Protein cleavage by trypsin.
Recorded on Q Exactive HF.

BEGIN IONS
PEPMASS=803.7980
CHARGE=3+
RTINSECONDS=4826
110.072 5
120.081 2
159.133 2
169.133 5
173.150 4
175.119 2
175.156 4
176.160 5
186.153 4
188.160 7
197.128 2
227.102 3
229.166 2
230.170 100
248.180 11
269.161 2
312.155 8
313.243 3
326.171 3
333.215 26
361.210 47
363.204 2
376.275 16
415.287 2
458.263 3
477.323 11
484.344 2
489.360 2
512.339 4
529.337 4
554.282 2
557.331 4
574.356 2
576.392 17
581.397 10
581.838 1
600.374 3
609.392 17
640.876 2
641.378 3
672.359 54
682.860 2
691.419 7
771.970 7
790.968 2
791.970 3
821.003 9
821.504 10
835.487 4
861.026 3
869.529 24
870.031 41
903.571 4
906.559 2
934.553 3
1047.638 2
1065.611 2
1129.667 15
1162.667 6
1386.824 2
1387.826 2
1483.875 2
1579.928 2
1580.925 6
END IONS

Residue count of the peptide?
It has 16 residues.

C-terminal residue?
Lysine, written K.

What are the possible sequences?
* [TMT6plex]-MPVDPPGK[TMT6plex]PEVIDVTK[TMT6plex] - secure, 99%

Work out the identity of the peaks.
169.133: internal PV-CO, 197.128: internal PV, 227.102: internal PE, 230.170: intact tag, 312.155: internal PVD, 326.171: internal PEV, 333.215: a1, 361.210: b1, 376.275: y1, 415.287: internal GK[TMT6plex], 458.263: b2, 477.323: y2, 512.339: internal PGK[TMT6plex], 529.337: a3, 554.282: internal PEVID, 557.331: b3, 576.392: y3, 609.392: internal PPGK[TMT6plex], 640.876: b8(2+), 641.378: internal GK[TMT6plex]PE, 672.359: b4, 691.419: y4, 821.003: y11(2+), 821.504: y11(2+) M+1, 835.487: internal PPGK[TMT6plex]PE, 869.529: y12(2+), 870.031: y12(2+) M+1, 903.571: y6, 1129.667: y8

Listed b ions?
b1, b2, b3, b4 and b8.

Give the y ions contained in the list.
y1, y2, y3, y4, y6, y8, y11 and y12.

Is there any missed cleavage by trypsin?
Missed cleavages: none.

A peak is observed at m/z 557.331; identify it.
Assignment for m/z 557.331: b3, i.e. the first 3 residues (MPV), charge 1+.